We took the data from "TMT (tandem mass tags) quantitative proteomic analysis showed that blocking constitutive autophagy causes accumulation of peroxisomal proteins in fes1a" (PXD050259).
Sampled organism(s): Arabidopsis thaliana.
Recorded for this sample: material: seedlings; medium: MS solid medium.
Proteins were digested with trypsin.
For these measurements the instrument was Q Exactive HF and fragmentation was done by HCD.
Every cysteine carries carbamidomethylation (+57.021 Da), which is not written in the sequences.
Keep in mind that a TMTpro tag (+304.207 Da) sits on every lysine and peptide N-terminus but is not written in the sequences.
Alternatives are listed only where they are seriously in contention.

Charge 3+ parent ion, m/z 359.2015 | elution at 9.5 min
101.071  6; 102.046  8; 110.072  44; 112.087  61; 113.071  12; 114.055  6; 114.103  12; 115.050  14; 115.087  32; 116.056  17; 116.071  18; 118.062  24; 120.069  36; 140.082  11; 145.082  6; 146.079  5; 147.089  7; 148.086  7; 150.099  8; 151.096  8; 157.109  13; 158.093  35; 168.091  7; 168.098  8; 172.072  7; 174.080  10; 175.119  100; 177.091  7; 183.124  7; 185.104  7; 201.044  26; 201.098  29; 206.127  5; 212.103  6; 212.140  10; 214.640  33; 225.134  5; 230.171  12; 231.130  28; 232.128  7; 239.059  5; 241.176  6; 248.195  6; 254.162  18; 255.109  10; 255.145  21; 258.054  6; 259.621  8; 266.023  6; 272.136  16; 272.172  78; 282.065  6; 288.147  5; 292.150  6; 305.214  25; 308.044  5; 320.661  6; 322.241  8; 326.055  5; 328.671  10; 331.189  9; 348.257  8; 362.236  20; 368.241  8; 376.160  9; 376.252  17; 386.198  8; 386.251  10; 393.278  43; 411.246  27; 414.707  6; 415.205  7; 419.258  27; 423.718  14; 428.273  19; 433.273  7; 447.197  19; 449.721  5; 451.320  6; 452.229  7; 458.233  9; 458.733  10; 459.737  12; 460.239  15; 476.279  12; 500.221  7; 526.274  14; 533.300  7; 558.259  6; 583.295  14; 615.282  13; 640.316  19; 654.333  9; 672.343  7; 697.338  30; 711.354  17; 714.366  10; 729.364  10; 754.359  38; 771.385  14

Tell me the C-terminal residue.
Arginine, symbol R.

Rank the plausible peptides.
  GGGGDRPR: confident, 99%

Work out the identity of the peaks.
y1 (175.119); y2 (272.172); y3 (428.273); y3(2+) (214.640); y7 (714.366); b1 (362.236); b2 (419.258); b3 (476.279); b4 (533.300); y1-H2O (157.109); y1-NH3 (158.093); y2-H2O (254.162); y2-NH3 (255.145); y3-NH3 (411.246); y3-NH3(2+) (206.127); y4-NH3 (526.274); y5-NH3 (583.295); y5-NH3(2+) (292.150); y6-NH3 (640.316); y6-NH3(2+) (320.661); y7-NH3 (697.338); internal GGG (172.072); imm R-NH3 (112.087); whole tag (305.214)

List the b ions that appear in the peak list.
b1, b2, b3 and b4.